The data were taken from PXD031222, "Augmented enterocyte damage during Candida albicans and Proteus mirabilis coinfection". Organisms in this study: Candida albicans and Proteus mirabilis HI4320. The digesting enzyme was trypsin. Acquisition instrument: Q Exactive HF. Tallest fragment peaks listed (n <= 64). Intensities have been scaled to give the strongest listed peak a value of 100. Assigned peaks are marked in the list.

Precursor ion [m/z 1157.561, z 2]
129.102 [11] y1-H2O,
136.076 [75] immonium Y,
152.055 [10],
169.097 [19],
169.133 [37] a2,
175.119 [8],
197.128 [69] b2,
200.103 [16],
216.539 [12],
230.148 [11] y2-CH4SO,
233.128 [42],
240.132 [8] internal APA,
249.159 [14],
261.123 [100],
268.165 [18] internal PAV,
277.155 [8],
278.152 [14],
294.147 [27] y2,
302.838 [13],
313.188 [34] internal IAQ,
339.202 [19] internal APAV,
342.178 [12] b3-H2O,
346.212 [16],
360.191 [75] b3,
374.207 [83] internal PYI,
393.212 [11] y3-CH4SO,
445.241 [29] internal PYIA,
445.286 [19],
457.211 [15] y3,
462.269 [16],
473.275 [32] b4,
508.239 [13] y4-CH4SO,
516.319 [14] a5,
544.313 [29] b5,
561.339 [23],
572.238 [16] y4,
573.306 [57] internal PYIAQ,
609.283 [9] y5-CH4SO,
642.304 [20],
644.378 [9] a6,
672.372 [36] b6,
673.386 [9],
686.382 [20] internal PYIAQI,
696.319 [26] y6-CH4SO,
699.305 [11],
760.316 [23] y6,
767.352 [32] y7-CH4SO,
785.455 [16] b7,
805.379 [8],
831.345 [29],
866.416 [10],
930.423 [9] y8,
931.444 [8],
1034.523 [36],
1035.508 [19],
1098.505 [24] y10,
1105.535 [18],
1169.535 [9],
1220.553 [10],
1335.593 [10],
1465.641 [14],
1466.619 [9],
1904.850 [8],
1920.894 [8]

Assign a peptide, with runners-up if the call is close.
VPYIAQIMNDAPAVASTDYM[Oxidation]K
Match confidence: secure